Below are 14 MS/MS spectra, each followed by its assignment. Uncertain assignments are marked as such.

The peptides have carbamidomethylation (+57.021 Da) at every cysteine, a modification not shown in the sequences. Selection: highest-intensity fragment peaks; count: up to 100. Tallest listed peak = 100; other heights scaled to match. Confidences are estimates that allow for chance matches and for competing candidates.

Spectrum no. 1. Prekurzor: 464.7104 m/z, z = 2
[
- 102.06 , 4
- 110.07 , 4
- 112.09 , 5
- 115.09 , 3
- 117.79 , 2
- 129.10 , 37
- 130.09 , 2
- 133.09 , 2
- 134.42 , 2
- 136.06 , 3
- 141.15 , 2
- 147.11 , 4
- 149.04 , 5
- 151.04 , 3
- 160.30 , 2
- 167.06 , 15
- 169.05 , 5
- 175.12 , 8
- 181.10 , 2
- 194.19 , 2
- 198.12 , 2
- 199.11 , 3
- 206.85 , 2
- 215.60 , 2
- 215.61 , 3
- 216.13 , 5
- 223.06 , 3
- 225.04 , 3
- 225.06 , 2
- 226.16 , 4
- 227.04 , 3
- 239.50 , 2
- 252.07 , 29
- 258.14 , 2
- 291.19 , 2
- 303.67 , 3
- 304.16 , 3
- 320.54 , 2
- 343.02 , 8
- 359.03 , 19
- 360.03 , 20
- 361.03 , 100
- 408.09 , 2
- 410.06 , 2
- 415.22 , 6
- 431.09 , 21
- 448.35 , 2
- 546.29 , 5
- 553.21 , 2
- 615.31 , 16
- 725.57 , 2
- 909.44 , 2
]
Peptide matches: unidentified

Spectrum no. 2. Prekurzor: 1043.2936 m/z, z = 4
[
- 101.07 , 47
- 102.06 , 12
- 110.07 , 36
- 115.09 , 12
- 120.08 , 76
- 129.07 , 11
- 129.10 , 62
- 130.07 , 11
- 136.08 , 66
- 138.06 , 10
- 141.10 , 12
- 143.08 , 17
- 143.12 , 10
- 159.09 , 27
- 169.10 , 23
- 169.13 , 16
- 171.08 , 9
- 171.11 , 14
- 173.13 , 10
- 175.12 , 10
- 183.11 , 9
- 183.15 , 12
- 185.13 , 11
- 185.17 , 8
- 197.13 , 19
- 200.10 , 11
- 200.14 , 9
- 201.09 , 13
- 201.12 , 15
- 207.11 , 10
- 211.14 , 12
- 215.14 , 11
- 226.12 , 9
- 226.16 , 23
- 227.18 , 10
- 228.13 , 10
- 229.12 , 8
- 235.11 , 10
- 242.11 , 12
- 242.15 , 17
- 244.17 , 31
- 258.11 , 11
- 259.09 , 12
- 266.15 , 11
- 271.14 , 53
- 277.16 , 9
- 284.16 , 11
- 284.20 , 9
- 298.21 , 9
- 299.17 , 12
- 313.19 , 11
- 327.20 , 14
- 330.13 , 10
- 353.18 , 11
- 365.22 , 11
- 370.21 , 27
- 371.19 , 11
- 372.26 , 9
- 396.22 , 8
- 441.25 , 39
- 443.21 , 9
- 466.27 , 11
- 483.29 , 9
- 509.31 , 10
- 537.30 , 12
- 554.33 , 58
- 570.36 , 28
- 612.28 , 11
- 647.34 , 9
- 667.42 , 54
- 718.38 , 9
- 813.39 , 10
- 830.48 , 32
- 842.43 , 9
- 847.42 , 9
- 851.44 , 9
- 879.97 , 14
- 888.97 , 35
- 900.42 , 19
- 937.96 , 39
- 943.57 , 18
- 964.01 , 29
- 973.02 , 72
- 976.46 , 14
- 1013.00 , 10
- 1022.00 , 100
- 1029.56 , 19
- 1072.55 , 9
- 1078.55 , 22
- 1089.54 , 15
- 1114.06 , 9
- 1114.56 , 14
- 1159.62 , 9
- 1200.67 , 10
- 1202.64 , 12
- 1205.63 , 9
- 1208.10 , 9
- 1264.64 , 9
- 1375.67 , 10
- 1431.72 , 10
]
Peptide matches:
1. AAQVALLYLQELAEELSTALPAPVSCPEGPKVSS[Phospho]PTKPK - 60%
2. AAQVALLYLQELAEELSTALPAPVSCPEGPKVS[Phospho]SPTKPK - 35%
Too few site-determining ions to place the modification firmly.
Protein match: General transcription factor 3C polypeptide 2 (GTF3C2, Q8WUA4)
Peaks accounted for (best match): 101.07 [imm Q], 102.06 [imm E], 115.09 [a2], 129.10 [y1-H2O], 136.08 [imm Y], 141.10 [int PA-CO], 143.08 [b2], 143.12 [int VA-CO], 169.10 [int PA], 169.13 [int PV-CO], 171.11 [int VA], 173.13 [int LS-CO], 183.11 [int LS-H2O], 183.15 [int LP-CO], 185.13 [int AL], 197.13 [int PV], 200.10 [int AQ], 200.14 [int QV-CO], 201.09 [int AE], 201.12 [int LS], 211.14 [int LP], 226.16 [y2-H2O], 227.18 [int LL], 228.13 [int QV], 242.15 [int LQ], 244.17 [y2], 258.11 [int QE], 259.09 [int EE], 266.15 [int PAP], 271.14 [b3], 277.16 [int LY], 284.16 [int PVS], 284.20 [int VAL], 298.21 [int ALL], 299.17 [int AQV], 327.20 [int PTK], 330.13 [int AEE], 353.18 [b4-NH3], 365.22 [int PAPV], 370.21 [b4], 371.19 [int LQE], 372.26 [y3], 441.25 [b5], 443.21 [int ELAE], 537.30 [b6-NH3], 554.33 [b6], 570.36 [y5], 612.28 [int PAPVSC], 667.42 [b7], 830.48 [b8], 888.97 [y17-H3PO4(2+)], 937.96 [y17(2+)], 943.57 [b9], 973.02 [y19-H3PO4(2+)], 1013.00 [y19-H2O(2+)], 1022.00 [y19(2+)], 1029.56 [y20-H3PO4(2+)], 1078.55 [y20(2+)], 1114.06 [y21(2+)], 1114.56 [y21(2+) iso1], 1200.67 [b11], 1205.63 [y11], 1208.10 [y23(2+)], 1264.64 [y24(2+)], 1431.72 [y13]

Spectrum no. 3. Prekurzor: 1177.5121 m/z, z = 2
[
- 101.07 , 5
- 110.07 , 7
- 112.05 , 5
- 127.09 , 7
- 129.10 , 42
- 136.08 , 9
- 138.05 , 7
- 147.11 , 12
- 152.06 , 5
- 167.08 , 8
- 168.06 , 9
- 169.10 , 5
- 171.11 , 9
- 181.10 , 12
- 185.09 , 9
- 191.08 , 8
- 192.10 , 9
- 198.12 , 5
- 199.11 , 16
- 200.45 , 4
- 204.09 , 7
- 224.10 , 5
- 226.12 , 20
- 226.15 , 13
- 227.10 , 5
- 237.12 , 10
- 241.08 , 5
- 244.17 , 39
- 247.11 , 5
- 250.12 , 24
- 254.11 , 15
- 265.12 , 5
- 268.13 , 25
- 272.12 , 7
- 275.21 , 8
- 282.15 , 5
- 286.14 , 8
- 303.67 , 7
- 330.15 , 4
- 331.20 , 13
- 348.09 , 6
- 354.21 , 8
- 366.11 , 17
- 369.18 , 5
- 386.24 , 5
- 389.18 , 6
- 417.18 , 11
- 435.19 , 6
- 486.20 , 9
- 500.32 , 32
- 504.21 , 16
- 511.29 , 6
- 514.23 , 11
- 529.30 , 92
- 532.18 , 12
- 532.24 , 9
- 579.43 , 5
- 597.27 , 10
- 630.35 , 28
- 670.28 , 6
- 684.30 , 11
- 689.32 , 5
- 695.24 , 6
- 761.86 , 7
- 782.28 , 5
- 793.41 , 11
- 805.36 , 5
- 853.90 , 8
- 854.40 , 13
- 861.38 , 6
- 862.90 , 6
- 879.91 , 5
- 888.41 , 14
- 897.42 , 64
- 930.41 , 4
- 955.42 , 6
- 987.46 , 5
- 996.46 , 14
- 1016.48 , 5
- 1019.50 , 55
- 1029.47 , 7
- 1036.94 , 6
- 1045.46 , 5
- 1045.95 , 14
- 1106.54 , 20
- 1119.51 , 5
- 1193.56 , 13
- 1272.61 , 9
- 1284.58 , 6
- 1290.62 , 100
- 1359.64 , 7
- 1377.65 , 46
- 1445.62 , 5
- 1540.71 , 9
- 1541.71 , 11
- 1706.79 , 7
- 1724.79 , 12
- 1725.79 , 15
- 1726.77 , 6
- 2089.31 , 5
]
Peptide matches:
1. YTPTS[Phospho]PSYSPSSPEYTPTSPK - 95%
2. YTPT[Phospho]SPSYSPSSPEYTPTSPK - 5%
Too few site-determining ions to place the modification firmly.
Precursor error: +2.4 ppm
Protein match: DNA-directed RNA polymerase II subunit RPB1 (POLR2A, P24928)
Peaks accounted for (best match): 129.10 [y1-H2O], 136.08 [imm Y], 147.11 [y1], 167.08 [int PS-H2O], 171.11 [int TP-CO], 181.10 [int TP-H2O], 185.09 [int PS], 199.11 [int TP], 226.15 [y2-H2O], 227.10 [int PE], 237.12 [a2], 244.17 [y2], 247.11 [b2-H2O], 254.11 [int SPS-H2O], 265.12 [b2], 268.13 [int PTS-H2O], 272.12 [int SPS], 286.14 [int PTS], 331.20 [y3], 348.09 [int PTS[Phospho]-H2O], 366.11 [int PTS[Phospho]], 369.18 [int PSSP], 435.19 [int PSYS], 511.29 [y5-H2O], 529.30 [y5], 532.24 [b5-H3PO4], 630.35 [y6], 689.32 [int PEYTPT], 761.86 [y14-H2O(2+)], 793.41 [y7], 853.90 [y16-H2O(2+)], 854.40 [y16-NH3(2+)], 862.90 [y16(2+)], 897.42 [y17-H3PO4(2+)], 996.46 [y19-H3PO4(2+)], 1019.50 [y9], 1036.94 [y19-NH3(2+)], 1045.46 [y19(2+)], 1106.54 [y10], 1193.56 [y11], 1272.61 [y12-H2O], 1290.62 [y12], 1359.64 [y13-H2O], 1377.65 [y13], 1540.71 [y14], 1541.71 [y14 iso1], 1706.79 [y16-H2O], 1724.79 [y16], 1725.79 [y16 iso1], 1726.77 [y16 iso2]

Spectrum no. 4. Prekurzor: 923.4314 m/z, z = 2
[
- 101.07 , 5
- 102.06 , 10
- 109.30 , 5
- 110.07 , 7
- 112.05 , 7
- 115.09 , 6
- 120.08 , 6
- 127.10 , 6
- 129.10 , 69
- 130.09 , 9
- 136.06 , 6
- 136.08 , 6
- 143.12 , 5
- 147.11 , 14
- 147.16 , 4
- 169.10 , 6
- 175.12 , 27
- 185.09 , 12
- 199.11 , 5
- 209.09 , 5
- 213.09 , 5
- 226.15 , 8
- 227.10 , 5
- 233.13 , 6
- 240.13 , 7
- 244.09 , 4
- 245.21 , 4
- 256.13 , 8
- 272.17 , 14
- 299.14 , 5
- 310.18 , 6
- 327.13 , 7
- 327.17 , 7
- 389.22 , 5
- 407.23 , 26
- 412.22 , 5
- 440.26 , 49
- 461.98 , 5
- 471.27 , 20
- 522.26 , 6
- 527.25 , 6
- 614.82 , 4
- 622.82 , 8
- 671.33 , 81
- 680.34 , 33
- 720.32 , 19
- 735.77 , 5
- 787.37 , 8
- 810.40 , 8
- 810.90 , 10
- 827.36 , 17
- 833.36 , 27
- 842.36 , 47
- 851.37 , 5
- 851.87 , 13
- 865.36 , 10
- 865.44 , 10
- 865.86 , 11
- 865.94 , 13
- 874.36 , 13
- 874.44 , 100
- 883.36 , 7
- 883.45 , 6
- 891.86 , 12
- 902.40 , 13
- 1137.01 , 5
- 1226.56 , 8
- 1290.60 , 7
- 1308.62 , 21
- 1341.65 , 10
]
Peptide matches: unknown

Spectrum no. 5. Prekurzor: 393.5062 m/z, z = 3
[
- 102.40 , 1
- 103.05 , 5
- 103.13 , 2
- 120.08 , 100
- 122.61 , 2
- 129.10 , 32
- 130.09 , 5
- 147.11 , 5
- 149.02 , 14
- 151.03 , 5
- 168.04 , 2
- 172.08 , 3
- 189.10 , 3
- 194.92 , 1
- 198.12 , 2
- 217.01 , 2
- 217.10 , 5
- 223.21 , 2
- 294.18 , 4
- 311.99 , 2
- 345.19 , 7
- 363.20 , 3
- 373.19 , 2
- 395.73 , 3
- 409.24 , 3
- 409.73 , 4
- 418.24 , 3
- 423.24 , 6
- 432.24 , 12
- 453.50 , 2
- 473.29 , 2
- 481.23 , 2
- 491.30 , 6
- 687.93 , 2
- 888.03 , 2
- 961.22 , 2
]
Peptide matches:
1. FS[Phospho]FKKS[Phospho]FK - 99%
Precursor error: -0.5 ppm
Protein match: Myristoylated alanine-rich C-kinase substrate (MARCKS, P29966)
Peaks accounted for: 120.08 [imm F], 129.10 [y1-H2O], 130.09 [y1-NH3], 147.11 [y1], 217.10 [b2-H3PO4], 294.18 [y2], 363.20 [y3-H3PO4], 491.30 [y4-H3PO4]

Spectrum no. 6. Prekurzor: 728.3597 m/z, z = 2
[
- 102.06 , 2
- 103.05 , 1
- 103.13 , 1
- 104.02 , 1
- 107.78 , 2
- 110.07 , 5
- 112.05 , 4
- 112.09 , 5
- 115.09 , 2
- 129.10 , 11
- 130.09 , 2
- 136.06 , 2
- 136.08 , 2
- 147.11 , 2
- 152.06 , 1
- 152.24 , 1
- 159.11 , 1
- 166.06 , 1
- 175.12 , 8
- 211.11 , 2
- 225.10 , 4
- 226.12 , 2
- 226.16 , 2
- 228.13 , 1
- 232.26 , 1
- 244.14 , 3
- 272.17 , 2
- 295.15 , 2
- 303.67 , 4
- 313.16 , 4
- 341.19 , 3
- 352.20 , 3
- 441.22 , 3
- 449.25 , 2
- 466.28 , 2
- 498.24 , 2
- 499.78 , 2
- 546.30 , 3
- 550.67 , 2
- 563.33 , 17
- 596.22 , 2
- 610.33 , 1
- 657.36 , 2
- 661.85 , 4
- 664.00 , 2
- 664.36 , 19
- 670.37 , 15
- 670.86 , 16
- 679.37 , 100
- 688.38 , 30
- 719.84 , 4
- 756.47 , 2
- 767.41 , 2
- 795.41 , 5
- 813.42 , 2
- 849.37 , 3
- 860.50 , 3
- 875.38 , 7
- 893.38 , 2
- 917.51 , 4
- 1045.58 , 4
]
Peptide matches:
1. RSS[Phospho]QGPTVPPPPR - 90%
2. RS[Phospho]SQGPTVPPPPR - 10%
Too few site-determining ions to place the modification firmly.
Precursor error: +1.2 ppm
Protein match: Transmembrane protein 163 (TMEM163, Q8TC26)
Peaks accounted for (best match): 112.09 [imm R-NH3], 175.12 [y1], 244.14 [b2], 272.17 [y2], 313.16 [b3-H3PO4], 352.20 [y3-NH3], 441.22 [b4-H3PO4], 449.25 [y4-NH3], 466.28 [y4], 498.24 [b5-H3PO4], 546.30 [y5-NH3], 563.33 [y5], 596.22 [b5], 679.37 [precursor-H3PO4(2+)], 719.84 [precursor-NH3(2+)], 795.41 [b8-H3PO4], 860.50 [y8], 875.38 [b8-H2O], 893.38 [b8], 917.51 [y9], 1045.58 [y10]

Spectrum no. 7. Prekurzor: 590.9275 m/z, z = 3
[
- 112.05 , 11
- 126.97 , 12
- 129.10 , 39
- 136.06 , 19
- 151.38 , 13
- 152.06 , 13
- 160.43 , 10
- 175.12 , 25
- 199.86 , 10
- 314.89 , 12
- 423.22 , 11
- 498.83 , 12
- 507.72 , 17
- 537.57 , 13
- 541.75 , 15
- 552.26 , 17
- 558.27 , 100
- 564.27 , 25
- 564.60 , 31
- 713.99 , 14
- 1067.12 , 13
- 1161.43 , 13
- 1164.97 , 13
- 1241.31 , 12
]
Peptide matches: unknown

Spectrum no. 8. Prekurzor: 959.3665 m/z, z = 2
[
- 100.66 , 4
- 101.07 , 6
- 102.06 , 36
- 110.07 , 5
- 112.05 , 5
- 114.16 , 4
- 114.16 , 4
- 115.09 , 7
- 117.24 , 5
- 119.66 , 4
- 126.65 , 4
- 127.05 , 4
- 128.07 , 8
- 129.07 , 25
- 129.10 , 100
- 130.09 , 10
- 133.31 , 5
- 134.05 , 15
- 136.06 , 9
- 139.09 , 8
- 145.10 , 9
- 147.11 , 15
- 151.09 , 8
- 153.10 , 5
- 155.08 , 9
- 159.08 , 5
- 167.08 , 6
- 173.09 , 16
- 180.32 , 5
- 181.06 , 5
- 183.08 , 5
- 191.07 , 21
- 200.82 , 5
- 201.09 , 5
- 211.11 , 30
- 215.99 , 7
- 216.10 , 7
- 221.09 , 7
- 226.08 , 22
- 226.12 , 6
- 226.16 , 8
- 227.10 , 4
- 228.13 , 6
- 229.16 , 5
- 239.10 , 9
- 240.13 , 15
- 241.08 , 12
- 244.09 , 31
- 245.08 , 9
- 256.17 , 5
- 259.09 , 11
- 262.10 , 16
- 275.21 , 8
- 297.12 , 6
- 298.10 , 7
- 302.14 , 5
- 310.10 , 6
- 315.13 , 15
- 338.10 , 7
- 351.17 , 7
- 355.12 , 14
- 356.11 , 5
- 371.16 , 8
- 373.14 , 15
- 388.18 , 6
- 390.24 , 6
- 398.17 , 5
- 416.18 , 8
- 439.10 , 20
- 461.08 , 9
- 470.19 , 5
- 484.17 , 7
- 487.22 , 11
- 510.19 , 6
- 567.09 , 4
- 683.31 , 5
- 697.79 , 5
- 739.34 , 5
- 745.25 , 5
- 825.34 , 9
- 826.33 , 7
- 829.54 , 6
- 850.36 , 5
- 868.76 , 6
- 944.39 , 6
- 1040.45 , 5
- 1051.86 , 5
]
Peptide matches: not identified

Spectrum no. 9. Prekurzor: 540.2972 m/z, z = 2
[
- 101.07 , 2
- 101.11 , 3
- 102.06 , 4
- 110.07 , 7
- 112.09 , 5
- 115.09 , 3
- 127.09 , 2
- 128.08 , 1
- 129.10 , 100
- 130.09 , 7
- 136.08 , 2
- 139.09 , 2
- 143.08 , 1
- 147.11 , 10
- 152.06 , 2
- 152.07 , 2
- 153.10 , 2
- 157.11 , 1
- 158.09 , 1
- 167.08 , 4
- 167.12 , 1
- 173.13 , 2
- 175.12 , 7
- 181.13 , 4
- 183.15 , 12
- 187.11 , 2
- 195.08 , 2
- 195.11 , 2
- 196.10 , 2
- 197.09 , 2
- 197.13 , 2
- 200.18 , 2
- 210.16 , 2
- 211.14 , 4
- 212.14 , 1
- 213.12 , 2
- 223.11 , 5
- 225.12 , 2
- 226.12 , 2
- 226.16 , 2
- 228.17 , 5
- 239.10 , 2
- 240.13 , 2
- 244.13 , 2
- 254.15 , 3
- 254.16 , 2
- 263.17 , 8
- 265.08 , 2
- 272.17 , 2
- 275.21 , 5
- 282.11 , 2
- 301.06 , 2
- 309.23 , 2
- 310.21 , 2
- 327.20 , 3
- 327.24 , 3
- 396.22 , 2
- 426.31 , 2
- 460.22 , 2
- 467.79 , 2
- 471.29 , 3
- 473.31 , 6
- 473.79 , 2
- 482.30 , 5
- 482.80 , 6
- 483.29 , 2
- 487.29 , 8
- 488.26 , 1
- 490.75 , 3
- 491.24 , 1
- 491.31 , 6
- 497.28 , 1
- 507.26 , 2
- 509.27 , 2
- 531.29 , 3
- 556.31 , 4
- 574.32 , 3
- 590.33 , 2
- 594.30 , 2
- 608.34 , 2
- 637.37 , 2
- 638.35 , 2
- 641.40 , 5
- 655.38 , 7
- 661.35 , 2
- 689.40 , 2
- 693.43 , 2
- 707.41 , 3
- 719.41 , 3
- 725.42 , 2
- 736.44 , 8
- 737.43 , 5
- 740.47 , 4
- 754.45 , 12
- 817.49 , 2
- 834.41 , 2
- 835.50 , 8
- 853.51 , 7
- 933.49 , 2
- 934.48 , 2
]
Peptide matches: unknown

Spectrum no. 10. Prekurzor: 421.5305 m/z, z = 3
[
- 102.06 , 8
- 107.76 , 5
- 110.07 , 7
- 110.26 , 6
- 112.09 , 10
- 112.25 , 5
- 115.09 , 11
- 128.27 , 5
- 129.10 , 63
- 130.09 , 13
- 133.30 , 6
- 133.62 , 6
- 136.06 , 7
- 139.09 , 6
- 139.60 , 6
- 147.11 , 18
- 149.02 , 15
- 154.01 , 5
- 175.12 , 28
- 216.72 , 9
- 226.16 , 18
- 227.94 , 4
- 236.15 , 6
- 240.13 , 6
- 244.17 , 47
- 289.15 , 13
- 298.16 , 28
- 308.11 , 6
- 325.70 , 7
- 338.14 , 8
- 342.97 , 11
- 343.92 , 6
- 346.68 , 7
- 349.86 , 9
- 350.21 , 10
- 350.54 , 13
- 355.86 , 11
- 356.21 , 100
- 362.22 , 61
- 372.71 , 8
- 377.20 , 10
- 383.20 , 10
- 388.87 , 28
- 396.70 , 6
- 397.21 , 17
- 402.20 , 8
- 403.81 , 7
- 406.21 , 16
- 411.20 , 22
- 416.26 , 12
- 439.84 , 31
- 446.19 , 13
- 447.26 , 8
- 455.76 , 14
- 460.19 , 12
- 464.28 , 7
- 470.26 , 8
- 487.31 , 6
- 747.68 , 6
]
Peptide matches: unassigned

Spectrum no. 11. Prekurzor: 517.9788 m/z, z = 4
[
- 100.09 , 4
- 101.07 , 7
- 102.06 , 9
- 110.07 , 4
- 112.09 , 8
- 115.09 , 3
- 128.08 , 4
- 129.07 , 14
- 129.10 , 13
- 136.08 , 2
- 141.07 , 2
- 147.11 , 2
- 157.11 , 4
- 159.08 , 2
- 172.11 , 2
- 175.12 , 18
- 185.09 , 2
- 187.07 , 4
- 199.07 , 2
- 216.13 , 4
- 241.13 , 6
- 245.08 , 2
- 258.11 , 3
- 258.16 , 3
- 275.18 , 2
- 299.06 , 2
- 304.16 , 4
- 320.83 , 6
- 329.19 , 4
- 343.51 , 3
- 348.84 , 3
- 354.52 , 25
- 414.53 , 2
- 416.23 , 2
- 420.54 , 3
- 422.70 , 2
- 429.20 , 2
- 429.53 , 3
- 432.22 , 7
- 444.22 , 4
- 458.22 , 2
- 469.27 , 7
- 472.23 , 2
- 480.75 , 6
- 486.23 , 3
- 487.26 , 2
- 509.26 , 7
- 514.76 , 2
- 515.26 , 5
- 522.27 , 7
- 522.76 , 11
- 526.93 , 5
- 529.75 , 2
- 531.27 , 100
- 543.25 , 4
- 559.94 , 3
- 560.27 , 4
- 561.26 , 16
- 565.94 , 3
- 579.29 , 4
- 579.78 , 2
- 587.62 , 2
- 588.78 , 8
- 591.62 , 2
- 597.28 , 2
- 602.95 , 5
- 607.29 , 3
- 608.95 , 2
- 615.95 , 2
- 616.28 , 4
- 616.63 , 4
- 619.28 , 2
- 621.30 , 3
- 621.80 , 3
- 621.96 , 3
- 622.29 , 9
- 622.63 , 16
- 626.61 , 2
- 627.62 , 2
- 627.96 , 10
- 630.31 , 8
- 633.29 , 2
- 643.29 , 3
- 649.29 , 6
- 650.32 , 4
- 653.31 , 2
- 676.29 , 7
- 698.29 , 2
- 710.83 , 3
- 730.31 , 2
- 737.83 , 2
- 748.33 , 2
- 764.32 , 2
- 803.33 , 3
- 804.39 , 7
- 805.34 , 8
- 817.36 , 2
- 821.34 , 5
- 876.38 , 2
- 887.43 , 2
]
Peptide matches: no confident match

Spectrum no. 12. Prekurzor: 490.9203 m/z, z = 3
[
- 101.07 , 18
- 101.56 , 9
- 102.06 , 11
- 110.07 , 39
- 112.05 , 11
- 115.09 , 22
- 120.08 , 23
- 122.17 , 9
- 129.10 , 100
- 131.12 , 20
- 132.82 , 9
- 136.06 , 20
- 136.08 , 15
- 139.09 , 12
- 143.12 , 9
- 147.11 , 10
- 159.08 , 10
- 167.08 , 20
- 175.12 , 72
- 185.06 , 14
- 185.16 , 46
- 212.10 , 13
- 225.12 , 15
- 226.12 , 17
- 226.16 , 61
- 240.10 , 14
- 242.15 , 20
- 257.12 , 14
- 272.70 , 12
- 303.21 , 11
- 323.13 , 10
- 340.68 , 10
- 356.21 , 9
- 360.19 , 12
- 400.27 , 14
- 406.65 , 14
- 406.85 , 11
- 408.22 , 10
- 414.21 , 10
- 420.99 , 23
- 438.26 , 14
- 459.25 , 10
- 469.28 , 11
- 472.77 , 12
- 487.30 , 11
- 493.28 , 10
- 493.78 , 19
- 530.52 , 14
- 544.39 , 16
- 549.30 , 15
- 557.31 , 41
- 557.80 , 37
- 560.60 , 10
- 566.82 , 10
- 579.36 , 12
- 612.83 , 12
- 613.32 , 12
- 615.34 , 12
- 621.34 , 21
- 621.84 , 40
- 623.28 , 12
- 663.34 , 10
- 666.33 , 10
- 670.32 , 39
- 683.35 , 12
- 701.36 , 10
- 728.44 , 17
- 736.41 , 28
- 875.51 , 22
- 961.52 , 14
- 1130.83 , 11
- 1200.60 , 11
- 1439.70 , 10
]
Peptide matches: not identified

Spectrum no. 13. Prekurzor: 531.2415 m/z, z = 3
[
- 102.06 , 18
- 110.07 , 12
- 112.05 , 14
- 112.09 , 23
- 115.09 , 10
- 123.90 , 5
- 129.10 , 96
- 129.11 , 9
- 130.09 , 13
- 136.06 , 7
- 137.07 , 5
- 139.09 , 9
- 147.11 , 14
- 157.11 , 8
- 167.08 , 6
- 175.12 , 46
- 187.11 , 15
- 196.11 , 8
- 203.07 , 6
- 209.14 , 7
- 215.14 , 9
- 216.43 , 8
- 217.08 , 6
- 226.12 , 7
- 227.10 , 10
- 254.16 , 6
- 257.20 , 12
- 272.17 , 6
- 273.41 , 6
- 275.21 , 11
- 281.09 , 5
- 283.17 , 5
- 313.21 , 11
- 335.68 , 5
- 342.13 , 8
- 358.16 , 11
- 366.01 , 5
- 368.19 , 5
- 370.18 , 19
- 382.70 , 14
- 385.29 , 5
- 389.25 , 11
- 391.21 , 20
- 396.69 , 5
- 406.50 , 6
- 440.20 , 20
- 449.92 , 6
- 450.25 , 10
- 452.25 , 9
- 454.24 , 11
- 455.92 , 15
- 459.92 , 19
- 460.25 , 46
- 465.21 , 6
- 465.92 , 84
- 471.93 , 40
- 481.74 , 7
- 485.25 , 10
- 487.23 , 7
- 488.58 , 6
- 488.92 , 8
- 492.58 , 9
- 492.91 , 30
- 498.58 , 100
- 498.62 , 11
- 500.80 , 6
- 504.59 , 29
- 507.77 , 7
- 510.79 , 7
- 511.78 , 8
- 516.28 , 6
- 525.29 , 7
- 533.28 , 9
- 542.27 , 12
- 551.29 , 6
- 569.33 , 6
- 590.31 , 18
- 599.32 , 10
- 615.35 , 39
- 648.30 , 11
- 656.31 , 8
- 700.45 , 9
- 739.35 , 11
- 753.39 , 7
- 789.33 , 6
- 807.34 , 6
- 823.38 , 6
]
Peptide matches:
1. RRS[Phospho]SRSS[Phospho]PELTR - 25%
2. RRSSRS[Phospho]S[Phospho]PELTR - 15%
3. RRSS[Phospho]RSS[Phospho]PELTR - 15%
4. RRS[Phospho]SRS[Phospho]SPELTR - 15%
Too few site-determining ions to place the modification firmly.
Peaks accounted for (best match): 102.06 [imm E], 112.09 [imm R-NH3], 157.11 [b2(2+)], 175.12 [y1], 313.21 [b2], 389.25 [y3], 396.69 [b6-H2O(2+)], 440.20 [b7-H3PO4(2+)], 498.58 [precursor-H3PO4(3+)], 507.77 [y9-H3PO4(2+)], 615.35 [y5]

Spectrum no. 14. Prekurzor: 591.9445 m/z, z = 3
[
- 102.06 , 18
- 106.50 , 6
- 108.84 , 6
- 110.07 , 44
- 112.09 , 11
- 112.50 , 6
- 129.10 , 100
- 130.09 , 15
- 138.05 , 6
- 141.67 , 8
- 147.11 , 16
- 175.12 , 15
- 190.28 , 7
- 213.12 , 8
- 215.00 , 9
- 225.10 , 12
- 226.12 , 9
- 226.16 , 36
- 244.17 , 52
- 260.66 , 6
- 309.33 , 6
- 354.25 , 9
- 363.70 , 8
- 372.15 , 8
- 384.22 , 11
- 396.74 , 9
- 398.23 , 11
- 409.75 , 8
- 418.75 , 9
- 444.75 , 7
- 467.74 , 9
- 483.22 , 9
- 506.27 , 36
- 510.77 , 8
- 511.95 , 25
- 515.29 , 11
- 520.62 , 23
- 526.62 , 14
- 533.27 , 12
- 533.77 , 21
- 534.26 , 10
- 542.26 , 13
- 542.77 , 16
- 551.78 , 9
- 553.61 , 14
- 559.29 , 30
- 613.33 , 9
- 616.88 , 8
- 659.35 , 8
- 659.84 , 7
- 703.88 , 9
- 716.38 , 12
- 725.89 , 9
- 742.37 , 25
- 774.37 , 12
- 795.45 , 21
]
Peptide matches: unidentified

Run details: Sample species: Homo sapiens. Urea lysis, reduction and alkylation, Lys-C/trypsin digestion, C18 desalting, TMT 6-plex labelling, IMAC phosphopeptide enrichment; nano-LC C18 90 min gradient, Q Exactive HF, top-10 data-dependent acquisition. Instrument used: Q Exactive HF.